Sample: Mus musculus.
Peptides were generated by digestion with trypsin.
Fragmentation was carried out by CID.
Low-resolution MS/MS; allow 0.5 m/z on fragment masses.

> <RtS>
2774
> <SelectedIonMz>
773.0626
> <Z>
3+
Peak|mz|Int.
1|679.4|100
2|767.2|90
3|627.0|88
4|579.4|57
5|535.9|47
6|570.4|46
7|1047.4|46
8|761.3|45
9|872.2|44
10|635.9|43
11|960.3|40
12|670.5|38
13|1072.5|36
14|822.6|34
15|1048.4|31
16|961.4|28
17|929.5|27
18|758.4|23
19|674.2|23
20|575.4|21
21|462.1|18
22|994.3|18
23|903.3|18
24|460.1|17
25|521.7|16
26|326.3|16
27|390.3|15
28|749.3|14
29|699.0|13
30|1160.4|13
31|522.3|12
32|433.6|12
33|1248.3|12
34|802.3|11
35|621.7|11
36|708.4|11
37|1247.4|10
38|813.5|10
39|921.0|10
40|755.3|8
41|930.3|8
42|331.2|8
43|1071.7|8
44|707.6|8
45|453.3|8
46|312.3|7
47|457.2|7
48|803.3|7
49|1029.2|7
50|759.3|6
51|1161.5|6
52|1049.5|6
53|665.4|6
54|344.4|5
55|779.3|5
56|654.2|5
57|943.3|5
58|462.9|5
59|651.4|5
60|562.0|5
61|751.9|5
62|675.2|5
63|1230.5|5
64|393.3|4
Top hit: (+229.16)-NLH(+57.02)QSGFSLSGTQVDEGVR [0.90]
Mass error: -0.1 ppm
Matched intensity: 77%
Bonds covered: 16 of 18
Source protein: Dihydropyrimidinase-related protein 3 (Dpysl3, Q62188)
Organism: Mus musculus
Precursor neutral mass: 2316.166 Da
Residues whose order the peaks leave open: N1-L2, G17-V18
Annotated peaks: 326.3: b3++, 331.2: y3, 390.3: b4++, 433.6: b5++, 457.2: b2, 460.1: y4, 462.1: b6++, 535.9: b7++, 579.4: b8++, 627.0: b9-H2O++, 635.9: b9++, 651.4: b3, 670.5: b10-H2O++, 674.2: y6, 675.2: y6 M+1, 679.4: b10++, 749.3: b12-H2O++, 758.4: b12++, 767.2: parent-H2O+++, 779.3: b4, 802.3: y7, 803.3: y7 M+1, 813.5: b13-H2O++, 822.6: b13++, 872.2: b14++, 903.3: y8, 929.5: b15++, 960.3: y9, 961.4: y9 M+1, 994.3: b16++, 1047.4: y10, 1048.4: y10 M+1, 1072.5: b18++, 1160.4: y11, 1161.5: y11 M+1, 1230.5: y12-NH3, 1247.4: y12